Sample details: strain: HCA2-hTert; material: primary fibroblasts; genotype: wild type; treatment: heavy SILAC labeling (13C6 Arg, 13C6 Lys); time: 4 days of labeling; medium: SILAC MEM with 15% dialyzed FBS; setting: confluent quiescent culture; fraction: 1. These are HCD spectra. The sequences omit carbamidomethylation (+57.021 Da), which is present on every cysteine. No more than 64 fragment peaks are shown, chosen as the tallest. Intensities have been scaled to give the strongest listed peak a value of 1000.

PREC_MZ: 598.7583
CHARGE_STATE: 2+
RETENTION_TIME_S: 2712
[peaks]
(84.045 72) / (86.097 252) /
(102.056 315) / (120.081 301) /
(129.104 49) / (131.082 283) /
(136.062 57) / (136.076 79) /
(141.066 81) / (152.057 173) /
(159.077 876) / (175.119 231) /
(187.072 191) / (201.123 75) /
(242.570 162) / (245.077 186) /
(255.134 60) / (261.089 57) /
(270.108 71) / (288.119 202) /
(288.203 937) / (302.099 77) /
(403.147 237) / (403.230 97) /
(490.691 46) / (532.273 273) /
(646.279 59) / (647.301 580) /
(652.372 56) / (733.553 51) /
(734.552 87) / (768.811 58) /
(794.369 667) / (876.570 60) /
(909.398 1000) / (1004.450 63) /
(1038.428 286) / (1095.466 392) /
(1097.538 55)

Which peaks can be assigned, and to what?
  84.05 immonium E-H2O
  86.10 immonium L/I
  102.06 immonium E
  120.08 immonium F
  131.08 a2
  141.07 b2-H2O
  159.08 b2
  175.12 y1
  187.07 internal GE
  245.08 internal ED
  270.11 b3-H2O
  288.12 b3
  288.20 y2
  302.10 internal GED
  403.15 b4
  403.23 y3
  532.27 y4
  647.30 y5
  794.37 y6
  909.40 y7
  1095.47 y9

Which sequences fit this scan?
1. TGEDFDEDLR 99%

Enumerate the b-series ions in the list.
b2, b3 and b4.

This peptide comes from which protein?
Cytoplasmic dynein 1 heavy chain 1 (DYNC1H1, Q14204), residues 2968 to 2977.

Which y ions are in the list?
y1, y2, y3, y4, y5, y6, y7 and y9.

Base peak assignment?
The signal at m/z 909.398 is annotated y7: the last 7 residues (DFDEDLR), charge 1+.